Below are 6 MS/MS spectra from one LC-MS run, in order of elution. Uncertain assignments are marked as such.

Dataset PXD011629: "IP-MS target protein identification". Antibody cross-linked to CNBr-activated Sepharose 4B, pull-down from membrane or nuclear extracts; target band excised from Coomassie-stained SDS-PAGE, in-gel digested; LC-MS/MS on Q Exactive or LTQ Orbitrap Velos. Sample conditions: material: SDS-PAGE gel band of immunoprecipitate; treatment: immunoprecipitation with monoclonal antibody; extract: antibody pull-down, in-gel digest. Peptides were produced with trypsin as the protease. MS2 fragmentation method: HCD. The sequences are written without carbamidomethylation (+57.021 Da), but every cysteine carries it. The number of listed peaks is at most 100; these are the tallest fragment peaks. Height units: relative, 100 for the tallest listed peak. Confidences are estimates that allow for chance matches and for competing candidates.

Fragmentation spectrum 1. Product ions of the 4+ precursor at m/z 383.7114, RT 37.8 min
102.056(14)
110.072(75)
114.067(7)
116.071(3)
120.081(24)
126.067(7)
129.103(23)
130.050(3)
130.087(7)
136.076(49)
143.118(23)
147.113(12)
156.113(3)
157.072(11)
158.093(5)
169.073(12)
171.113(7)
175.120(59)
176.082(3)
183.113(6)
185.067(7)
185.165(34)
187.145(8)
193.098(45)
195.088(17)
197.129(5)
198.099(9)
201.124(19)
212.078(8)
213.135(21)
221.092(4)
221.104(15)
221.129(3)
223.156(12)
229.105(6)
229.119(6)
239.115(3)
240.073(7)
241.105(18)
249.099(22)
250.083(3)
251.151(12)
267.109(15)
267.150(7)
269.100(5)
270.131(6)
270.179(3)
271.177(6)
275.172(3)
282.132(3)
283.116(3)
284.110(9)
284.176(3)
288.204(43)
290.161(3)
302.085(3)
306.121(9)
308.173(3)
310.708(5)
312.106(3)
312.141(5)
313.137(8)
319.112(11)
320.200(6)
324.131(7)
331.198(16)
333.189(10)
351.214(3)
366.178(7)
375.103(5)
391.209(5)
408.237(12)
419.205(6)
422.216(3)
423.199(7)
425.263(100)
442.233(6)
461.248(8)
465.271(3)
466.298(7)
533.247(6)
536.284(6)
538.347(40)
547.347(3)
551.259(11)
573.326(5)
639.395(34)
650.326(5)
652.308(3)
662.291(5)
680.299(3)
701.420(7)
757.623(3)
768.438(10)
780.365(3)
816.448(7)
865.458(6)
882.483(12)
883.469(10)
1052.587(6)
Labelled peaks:
175.12	y1 +R
288.20	y2 +I
425.26	y3 +H
213.14	y3^2
538.35	y4 +I
639.40	y5 +T
320.20	y5^2
768.44	y6 +E
883.47	y7 +N(deam)
442.23	y7^2
536.28	b5
158.09	y1-17
271.18	y2-17
408.24	y3-17
865.46	y7-18
461.25	b4-18
185.17	a2
143.12	int. GL-28
171.11	int. GL
195.09	int. HG
201.12	int. VE-28
223.16	int. IH-28
229.12	int. VE
239.12	int. EH-28
249.10	int. EH-18
251.15	int. IH
267.11	int. EH
306.12	int. EHG-18
308.17	int. HGL
324.13	int. EHG
366.18	int. VEH
423.20	int. VEHG
102.06	Imm-E
110.07	Imm-H
Possible identities:
1) LVEHGLN(deam)ETIHIR [0.90]

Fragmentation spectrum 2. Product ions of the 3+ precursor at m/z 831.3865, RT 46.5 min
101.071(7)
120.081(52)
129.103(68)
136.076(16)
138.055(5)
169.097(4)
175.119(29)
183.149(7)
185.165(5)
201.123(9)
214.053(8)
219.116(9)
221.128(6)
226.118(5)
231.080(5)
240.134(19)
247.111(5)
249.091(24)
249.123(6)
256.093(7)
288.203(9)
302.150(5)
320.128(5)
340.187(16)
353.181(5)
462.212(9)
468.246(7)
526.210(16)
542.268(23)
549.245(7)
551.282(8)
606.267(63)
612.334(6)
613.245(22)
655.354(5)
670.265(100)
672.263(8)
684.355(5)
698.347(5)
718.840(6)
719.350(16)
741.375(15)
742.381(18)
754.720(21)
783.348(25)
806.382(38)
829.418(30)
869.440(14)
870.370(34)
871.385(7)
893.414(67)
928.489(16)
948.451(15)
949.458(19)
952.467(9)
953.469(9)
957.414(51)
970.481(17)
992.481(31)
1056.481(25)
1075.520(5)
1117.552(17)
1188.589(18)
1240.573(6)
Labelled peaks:
175.12	y1 +R
526.21	y4 +GMM(diox)
613.25	y5 +S
670.27	y6 +G
783.35	y7 +L
957.41	y9 +SS
1056.48	y10 +V
612.33	b6
741.38	b7 +E
869.44	b8 +Q
970.48	b9 +T
1117.55	b10 +F
1188.59	b11 +A
718.84	b13^2 +TM(ox)
1240.57	y12-64
256.09	b3-18
952.47	b9-18
201.12	int. SL
219.12	int. M(ox)V-28
221.13	int. TF-28
231.08	int. TM(ox)-18
247.11	int. M(ox)V
249.09	int. TM(ox)
249.12	int. TF
320.13	int. ATM(ox)
340.19	int. PLE
468.25	int. PLEQ
101.07	Imm-Q
120.08	Imm-F
953.47	b9-18 13C
Possible identities:
1) GSEKPLEQTFATM(ox)VSSLGSGMM(diox)R [0.45]
2) GSEKPLEQTFATM(ox)VSSLGSGM(diox)MR [0.40]
Same sequence; the site is what is uncertain.

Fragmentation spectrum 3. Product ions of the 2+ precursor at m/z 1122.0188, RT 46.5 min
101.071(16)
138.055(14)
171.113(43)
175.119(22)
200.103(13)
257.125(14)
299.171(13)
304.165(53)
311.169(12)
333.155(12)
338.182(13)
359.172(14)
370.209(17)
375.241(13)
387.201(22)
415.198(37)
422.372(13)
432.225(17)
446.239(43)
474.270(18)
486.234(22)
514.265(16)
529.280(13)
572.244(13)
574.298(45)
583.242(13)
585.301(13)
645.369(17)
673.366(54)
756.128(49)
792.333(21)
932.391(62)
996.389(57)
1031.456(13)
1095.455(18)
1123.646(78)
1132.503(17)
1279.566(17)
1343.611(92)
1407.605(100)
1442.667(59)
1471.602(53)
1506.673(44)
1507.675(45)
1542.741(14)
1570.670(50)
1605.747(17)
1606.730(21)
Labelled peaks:
175.12	y1 +R
338.18	y2 +Y
996.39	y8
1095.46	y9 +V
1471.60	y13
1570.67	y14 +V
171.11	b2 +VA
370.21	b4 +AQ
574.30	b6 +GF
673.37	b7 +V
1407.61	y13-64
1506.67	y14-64
1605.75	y15-64
645.37	a7
257.13	int. AQG
304.17	int. GFV
333.16	int. QGF
432.23	int. QGFV
101.07	Imm-Q
1507.68	y14-64 13C
Possible identities:
1) VAAQGFVVGAM(ox)TVGM(diox)GYSMYR [0.25]
2) VAAQGFVVGAM(ox)TVGMGYSM(diox)YR [0.15]
Same sequence; the site is what is uncertain.

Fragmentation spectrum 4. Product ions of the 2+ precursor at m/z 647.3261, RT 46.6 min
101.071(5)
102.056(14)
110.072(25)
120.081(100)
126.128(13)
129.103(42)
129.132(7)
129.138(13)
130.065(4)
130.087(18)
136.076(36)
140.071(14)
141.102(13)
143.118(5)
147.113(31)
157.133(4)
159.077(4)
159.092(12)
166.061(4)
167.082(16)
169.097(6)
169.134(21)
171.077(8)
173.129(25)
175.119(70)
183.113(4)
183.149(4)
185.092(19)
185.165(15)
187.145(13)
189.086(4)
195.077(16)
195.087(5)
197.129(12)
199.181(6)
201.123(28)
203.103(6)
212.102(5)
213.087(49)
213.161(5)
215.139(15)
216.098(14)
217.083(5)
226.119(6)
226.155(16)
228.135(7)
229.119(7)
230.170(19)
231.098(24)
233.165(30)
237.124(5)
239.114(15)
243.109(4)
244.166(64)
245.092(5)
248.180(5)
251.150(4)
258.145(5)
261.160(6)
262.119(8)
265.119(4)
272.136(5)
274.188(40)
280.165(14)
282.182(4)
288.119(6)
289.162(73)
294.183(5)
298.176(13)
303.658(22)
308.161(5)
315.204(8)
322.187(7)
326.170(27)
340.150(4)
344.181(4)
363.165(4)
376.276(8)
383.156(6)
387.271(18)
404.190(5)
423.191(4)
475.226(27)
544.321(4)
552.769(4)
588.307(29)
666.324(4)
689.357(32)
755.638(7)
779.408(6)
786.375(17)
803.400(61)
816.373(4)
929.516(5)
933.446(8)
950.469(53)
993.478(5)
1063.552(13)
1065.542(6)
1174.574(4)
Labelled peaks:
175.12	y1 +R
289.16	y2 +N
404.19	y3 +N(deam)
475.23	y4 +A
588.31	y5 +L
689.36	y6 +T
803.40	y7 +N
950.47	y8 +F
1063.55	y9 +L
231.10	b2 +ET
344.18	b3 +L
272.14	y2-17
786.38	y7-17
933.45	y8-17
213.09	b2-18
326.17	b3-18
102.06	a1
203.10	a2
187.15	int. TL-28
197.13	int. TL-18
215.14	int. TL
216.10	int. NT
233.17	int. LF-28
261.16	int. LF
262.12	int. FN
363.17	int. FNT
120.08	Imm-F
Possible identities:
1) ETLFNTLAN(deam)NR [0.98]

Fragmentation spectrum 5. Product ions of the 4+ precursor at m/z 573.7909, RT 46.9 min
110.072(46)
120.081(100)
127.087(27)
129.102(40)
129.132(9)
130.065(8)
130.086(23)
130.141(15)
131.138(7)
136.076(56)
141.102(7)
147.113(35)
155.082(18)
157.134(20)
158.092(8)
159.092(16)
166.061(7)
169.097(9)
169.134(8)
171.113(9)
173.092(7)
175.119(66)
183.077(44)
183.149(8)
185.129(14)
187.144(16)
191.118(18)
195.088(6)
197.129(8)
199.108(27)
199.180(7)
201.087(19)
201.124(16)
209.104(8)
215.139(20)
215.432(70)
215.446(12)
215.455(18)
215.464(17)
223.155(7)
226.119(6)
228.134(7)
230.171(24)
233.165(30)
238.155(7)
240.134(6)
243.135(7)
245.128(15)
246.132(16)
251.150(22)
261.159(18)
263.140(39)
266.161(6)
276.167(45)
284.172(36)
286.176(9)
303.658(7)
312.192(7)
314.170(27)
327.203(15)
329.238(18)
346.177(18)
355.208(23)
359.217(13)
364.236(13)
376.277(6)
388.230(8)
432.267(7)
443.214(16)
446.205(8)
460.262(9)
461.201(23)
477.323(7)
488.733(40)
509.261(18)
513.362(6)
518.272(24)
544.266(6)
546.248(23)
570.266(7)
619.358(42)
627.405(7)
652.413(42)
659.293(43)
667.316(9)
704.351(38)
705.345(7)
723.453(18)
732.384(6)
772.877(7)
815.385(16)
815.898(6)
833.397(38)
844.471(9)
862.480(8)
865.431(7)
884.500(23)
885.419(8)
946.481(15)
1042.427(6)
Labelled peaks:
175.12	y1 +R
276.17	y2 +T
488.73	y7^2
546.25	y8^2 +N(deam)
659.29	y10^2 +PE
815.90	y13^2 +SLL
544.27	y13^3
865.43	y14^2 +V
155.08	b2 +GP
862.48	b9
158.09	y1-17
844.47	b9-18
127.09	a2
228.13	a3
312.19	int. PTL
110.07	Imm-H
159.09	Imm-W
Possible identities:
1) GPTLGHVSLLPEN(deam)DRWNETR [0.98]

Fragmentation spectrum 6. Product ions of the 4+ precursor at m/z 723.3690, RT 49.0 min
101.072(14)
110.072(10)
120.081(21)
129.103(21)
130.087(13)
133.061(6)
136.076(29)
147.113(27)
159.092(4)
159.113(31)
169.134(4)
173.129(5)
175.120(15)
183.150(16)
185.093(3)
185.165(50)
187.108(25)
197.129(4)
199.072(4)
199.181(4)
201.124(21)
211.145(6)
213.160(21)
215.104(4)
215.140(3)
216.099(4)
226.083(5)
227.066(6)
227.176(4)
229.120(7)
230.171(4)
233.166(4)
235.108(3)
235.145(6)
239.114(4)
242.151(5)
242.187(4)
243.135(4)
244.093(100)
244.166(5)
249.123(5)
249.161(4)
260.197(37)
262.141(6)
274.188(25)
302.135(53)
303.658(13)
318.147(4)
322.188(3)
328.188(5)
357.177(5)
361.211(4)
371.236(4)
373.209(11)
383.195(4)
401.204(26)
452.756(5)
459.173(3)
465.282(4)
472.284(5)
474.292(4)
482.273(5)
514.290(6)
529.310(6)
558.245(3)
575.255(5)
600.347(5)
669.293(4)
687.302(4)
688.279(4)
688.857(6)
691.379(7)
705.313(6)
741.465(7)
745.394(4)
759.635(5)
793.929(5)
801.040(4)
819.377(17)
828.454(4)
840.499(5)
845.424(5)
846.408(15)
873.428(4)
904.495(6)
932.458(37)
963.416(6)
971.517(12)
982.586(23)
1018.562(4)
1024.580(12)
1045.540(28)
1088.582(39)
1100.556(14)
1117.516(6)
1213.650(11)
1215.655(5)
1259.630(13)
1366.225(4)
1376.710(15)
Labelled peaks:
147.11	y1 +K
260.20	y2 +I
472.28	y4 +PD
741.47	y6 +IR
371.24	y6^2
971.52	y8 +DD
1100.56	y9 +E
1213.65	y10 +L
1376.71	y11 +Y
688.86	y11^2
745.39	y12^2 +L
793.93	y13^2 +P
213.16	b2 +VL
129.10	y1-18
130.09	y1-17
242.19	y2-18
185.17	a2
357.18	int. LQN(deam)
482.27	int. DIRP
101.07	Imm-Q
136.08	Imm-Y
Possible identities:
1) VLQN(deam)GGDKLETM(ox)PLYLEDDIRPDIK via the M+1 peak [0.85]